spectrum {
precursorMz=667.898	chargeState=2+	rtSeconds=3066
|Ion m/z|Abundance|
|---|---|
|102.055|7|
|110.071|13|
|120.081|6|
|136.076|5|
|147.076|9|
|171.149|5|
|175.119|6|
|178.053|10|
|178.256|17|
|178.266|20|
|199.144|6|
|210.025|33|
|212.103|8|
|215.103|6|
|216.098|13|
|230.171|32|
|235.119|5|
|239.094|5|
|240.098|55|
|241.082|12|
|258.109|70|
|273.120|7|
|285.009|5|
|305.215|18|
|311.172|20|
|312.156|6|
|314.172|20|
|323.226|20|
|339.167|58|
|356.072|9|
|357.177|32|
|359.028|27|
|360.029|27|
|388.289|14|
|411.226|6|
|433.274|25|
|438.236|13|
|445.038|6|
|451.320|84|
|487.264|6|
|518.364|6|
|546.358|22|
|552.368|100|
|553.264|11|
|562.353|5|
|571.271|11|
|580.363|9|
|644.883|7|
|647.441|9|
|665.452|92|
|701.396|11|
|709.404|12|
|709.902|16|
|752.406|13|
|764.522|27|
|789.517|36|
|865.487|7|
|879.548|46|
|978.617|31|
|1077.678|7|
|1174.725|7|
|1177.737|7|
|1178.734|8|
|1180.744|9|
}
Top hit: EQVVDVLTK(tmtpro) (0.99)
Modified residues: a TMTpro tag on K9
Elemental formula: C53[13C]7H104N12[15N]2O19
Calculated monoisotopic mass: 1333.7778 Da
Bond coverage: 7 of 8
From protein: NAD-capped RNA hydrolase NUDT12 (Nudt12, Q9DCN1)
Position in protein: 425-433
Taxon: Mus musculus
Measured neutral mass: 1333.781 Da
Identified fragments:
102.055 a1
171.149 internal-VV-CO
199.144 internal-VV
215.103 internal-VD
240.098 b2-H2O
241.082 b2-NH3
258.109 b2
305.215 whole tag
314.172 internal-VVD
339.167 b3-H2O
357.177 b3
438.236 b4-H2O
451.320 y1
552.368 y2
553.264 b5-H2O
571.271 b5
647.441 y3-H2O
665.452 y3
764.522 y4
879.548 y5
978.617 y6
1077.678 y7

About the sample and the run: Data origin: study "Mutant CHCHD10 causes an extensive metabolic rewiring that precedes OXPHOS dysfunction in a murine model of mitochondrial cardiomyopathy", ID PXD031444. The biological material was derived from Mus musculus. Recorded for this sample: material: heart. Proteins were digested with trypsin. The instrument in this experiment was Orbitrap Fusion Lumos; ions were fragmented by HCD.